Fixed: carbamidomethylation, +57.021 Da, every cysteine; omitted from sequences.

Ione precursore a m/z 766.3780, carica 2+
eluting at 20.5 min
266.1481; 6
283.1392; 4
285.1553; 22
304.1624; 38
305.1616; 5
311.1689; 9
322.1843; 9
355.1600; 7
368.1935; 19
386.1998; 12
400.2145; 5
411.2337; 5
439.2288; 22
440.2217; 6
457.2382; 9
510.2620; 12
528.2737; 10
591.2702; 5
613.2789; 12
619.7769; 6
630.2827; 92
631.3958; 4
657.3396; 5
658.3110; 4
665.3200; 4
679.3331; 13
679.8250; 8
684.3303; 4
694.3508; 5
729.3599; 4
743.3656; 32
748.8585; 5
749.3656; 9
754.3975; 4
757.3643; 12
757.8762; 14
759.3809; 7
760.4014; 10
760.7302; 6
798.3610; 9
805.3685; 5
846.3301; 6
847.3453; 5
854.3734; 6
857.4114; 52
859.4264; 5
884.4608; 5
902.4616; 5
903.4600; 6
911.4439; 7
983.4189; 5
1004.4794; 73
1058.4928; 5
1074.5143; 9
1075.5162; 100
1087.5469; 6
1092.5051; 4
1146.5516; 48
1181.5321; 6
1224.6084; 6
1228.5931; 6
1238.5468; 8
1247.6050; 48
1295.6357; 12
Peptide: GVQTAAFNLPNDER
How sure: 99%
Matched intensity: 72%; Cleavages seen: 8 of 13; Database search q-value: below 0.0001
Annotation:
266.1481; 6 "?"
283.1392; 4 "?"
285.1553; 22 "b(3)"
304.1624; 38 "y(2)"
305.1616; 5 "?"
311.1689; 9 "?"
322.1843; 9 "?"
355.1600; 7 "?"
368.1935; 19 "b(4)-H2O"
386.1998; 12 "b(4)"
400.2145; 5 "?"
411.2337; 5 "?"
439.2288; 22 "b(5)-H2O"
440.2217; 6 "?"
457.2382; 9 "b(5)"
510.2620; 12 "b(6)-H2O"
528.2737; 10 "b(6)"
591.2702; 5 "?"
613.2789; 12 "?"
619.7769; 6 "?"
630.2827; 92 "y(5)"
631.3958; 4 "?"
657.3396; 5 "b(7)-H2O"
658.3110; 4 "b(7)-NH3"
665.3200; 4 "?"
679.3331; 13 "y(12)-H2O++"
679.8250; 8 "y(12)-NH3++"
684.3303; 4 "?"
694.3508; 5 "?"
729.3599; 4 "y(13)-NH3++"
743.3656; 32 "y(6)"
748.8585; 5 "?"
749.3656; 9 "?"
754.3975; 4 "?"
757.3643; 12 "precursor-H2O++"
757.8762; 14 "?"
759.3809; 7 "?"
760.4014; 10 "?"
760.7302; 6 "?"
798.3610; 9 "?"
805.3685; 5 "?"
846.3301; 6 "?"
847.3453; 5 "?"
854.3734; 6 "?"
857.4114; 52 "y(7)"
859.4264; 5 "?"
884.4608; 5 "b(9)-H2O"
902.4616; 5 "b(9)"
903.4600; 6 "?"
911.4439; 7 "?"
983.4189; 5 "?"
1004.4794; 73 "y(8)"
1058.4928; 5 "y(9)-NH3"
1074.5143; 9 "?"
1075.5162; 100 "y(9)"
1087.5469; 6 "?"
1092.5051; 4 "?"
1146.5516; 48 "y(10)"
1181.5321; 6 "?"
1224.6084; 6 "?"
1228.5931; 6 "b(12)"
1238.5468; 8 "?"
1247.6050; 48 "y(11)"
1295.6357; 12 "?"

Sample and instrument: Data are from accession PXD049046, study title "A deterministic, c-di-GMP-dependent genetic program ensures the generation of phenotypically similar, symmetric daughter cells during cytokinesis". The sample originates from Myxococcus xanthus. Sample conditions: material: cells; treatment: biotin 100 µM and cephalexin 35 µg/ml; time: 4 h; medium: 1% CTT liquid medium; extract: streptavidin enrichment of biotinylated proteins, on-bead tryptic digest. Digestion protease: trypsin. Mass spectrometer: Orbitrap Exploris 480. Fragmentation method: HCD.